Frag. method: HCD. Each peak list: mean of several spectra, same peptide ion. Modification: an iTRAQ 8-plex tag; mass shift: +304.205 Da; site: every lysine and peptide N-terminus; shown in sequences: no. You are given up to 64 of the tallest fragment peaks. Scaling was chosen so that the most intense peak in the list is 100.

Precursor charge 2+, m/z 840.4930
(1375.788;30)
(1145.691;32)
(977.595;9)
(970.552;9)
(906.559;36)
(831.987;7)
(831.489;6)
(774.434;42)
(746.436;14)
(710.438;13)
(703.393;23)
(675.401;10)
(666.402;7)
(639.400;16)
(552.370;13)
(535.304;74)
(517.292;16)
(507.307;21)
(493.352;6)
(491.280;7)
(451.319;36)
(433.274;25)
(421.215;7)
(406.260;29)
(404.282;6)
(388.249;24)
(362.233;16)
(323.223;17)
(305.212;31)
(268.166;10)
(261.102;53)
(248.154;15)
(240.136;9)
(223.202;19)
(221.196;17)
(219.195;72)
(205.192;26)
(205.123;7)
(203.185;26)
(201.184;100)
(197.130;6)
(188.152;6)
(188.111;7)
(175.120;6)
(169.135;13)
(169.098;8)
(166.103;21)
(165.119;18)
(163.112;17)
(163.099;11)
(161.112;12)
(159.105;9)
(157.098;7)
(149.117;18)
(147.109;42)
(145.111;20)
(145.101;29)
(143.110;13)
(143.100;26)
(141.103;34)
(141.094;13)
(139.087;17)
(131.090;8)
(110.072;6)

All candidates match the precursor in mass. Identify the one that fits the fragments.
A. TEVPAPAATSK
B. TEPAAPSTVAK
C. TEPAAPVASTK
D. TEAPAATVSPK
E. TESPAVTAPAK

C, sequence TEPAAPVASTK. Ion types: b and y; matched: 7 for A, 8 for B, 12 for C, 8 for D and 4 for E.

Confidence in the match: near certain, 99%
Assigned peaks:
- y1+, 451.319
- y2+, 552.370
- y3+, 639.400
- y4+, 710.438
- y6+, 906.559
- y7+, 977.595
- y9+, 1145.691
- b1+, 406.260
- b2+, 535.304
- b4+, 703.393
- b5+, 774.434
- b7+, 970.552
- b2-H2O+, 517.292
- a2+, 507.307
- a4+, 675.401
- a5+, 746.436
- precursor-H2O++, 831.489
- precursor-NH3++, 831.987
- int(PAA), 240.136
- int(APV), 268.166
- tag ion, 305.212